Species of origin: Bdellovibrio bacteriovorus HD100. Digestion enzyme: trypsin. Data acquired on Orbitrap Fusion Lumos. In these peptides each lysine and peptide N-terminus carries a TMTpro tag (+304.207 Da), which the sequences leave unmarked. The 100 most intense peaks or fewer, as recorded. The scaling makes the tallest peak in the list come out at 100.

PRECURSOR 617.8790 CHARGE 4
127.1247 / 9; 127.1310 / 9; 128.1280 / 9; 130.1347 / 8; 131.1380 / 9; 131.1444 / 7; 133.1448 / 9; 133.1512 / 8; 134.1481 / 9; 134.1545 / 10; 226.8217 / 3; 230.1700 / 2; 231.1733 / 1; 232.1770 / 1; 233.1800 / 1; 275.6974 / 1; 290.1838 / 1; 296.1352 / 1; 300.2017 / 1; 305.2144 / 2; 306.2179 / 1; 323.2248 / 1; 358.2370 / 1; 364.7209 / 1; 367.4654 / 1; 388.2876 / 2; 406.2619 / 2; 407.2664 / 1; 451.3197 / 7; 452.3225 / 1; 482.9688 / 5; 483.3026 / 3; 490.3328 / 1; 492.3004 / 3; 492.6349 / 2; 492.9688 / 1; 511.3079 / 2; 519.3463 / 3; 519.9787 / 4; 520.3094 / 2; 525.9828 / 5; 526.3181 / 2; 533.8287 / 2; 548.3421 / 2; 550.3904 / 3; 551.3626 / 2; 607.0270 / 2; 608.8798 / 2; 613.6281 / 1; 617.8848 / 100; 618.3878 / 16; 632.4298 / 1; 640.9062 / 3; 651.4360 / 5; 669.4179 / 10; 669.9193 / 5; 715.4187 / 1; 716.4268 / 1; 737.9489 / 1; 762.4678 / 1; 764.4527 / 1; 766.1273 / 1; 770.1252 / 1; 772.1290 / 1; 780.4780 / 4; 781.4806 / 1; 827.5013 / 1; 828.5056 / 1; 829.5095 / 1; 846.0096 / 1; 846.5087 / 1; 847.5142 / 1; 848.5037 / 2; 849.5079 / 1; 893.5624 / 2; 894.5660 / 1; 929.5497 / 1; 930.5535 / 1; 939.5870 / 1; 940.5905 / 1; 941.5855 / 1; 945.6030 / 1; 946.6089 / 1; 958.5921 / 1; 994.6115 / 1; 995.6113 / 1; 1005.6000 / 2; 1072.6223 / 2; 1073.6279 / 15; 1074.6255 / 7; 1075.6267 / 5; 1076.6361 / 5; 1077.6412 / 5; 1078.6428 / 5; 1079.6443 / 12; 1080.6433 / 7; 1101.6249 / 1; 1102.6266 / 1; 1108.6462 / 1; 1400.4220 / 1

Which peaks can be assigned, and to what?
mz,ion
127.12,tag reporter
127.13,tag reporter
128.13,tag reporter
130.13,tag reporter
131.14,tag reporter
131.14,tag reporter
133.14,tag reporter
133.15,tag reporter
134.15,tag reporter
134.15,tag reporter
275.70,y2^2
296.14,int(GHT)
305.21,tag ion
306.22,tag ion isotope
406.26,b1
407.27,b1 isotope
451.32,y1
452.32,y1 isotope
492.30,b8^3
492.63,b8^3 isotope
492.97,b8^3 2nd isotope
519.35,b2
525.98,b9^3
526.32,b9^3 isotope
550.39,y2
632.43,b3
640.91,b6^2
651.44,y3
669.42,b7^2
669.92,b7^2 isotope
737.95,b8^2
762.47,y4-H2O
780.48,y4
781.48,y4 isotope
848.50,b5
849.51,b5 isotope
893.56,y5
894.57,y5 isotope
994.61,y6
995.61,y6 isotope

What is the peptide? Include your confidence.
TILTDKGHTLETVK 99%